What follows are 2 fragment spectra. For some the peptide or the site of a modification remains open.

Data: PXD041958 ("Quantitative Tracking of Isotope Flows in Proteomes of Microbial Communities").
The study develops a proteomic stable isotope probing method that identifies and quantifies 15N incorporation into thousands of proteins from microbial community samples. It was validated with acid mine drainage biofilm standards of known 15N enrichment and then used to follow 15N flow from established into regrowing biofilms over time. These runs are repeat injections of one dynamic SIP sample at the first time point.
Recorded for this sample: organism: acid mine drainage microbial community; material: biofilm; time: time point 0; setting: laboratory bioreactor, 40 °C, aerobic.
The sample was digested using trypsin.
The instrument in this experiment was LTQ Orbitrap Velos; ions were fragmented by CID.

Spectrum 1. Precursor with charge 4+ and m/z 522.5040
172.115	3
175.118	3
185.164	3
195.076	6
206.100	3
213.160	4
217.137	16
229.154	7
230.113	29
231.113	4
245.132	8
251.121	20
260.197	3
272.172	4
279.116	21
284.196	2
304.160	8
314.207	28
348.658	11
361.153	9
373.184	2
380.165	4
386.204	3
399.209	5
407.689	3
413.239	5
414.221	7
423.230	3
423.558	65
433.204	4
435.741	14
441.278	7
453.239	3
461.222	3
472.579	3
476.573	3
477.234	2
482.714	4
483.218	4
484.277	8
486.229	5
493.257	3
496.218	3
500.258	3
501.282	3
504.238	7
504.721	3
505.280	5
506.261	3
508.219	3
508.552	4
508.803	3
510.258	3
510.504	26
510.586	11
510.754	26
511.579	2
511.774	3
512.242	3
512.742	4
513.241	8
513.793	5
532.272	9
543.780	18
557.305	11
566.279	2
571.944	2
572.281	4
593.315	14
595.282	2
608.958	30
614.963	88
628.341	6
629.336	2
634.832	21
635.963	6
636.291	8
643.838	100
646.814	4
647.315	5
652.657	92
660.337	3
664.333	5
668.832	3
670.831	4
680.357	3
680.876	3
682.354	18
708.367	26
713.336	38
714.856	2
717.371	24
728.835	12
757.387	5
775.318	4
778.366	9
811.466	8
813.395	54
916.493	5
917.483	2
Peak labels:
175.118	y1
304.160	y2
433.204	y3
532.272	y4
646.814	y10 2+
510.258	y12 3+
572.281	y14 3+
614.963	y15 3+
652.657	y16 3+
245.132	b2
373.184	b3
348.658	b6 2+
728.835	b12 2+
486.229	b12 3+
778.366	b13 2+
595.282	b15 3+
217.137	a2
647.315	y10 2+ isotope
Candidate sequences:
- MLQQ[Deamidated]GHVFRDNEVVEER - tentative, 55%
- MLQ[Deamidated]QGHVFRDNEVVEER - doubtful, 30%
- MLQQGHVFRDN[Deamidated]EVVEER - doubtful, 5%
Localization is not certain.

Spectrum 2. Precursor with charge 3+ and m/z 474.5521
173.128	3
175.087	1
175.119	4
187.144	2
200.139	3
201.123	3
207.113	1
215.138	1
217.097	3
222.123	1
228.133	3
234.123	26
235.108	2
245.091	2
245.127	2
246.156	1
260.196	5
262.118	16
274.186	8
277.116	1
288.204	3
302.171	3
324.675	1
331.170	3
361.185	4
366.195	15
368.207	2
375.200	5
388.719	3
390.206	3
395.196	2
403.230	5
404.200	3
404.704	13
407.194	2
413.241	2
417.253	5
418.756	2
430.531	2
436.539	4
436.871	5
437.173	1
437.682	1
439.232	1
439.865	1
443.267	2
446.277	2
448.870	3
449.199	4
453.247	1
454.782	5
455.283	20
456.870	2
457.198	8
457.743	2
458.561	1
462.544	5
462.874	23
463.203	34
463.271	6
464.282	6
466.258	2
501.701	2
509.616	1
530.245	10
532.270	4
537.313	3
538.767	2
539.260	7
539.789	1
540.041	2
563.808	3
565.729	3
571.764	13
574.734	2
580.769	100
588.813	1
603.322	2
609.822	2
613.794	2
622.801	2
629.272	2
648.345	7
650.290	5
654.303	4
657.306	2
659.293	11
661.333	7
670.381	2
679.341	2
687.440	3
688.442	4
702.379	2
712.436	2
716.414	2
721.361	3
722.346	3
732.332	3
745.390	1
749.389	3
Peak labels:
175.119	y1
274.186	y2
403.230	y3
532.270	y4
679.341	y5
404.200	y6 2+
530.245	y8 2+
580.769	y9 2+
654.303	y10 2+
436.539	y10 3+
262.118	b2
574.734	b9 2+
661.333	y5-H2O
331.170	y5-H2O 2+
395.196	y6-H2O 2+
571.764	y9-H2O 2+
245.091	b2-NH3
501.701	b8-NH3 2+
565.729	b9-H2O 2+
234.123	a2
277.116	internal FE
436.871	y10 3+ isotope
Candidate sequences:
- NFTN[Deamidated]HQFEQ[Deamidated]VR - tentative, 55%
- NFTNHQ[Deamidated]FEQ[Deamidated]VR - tentative, 40%
Localization is not certain.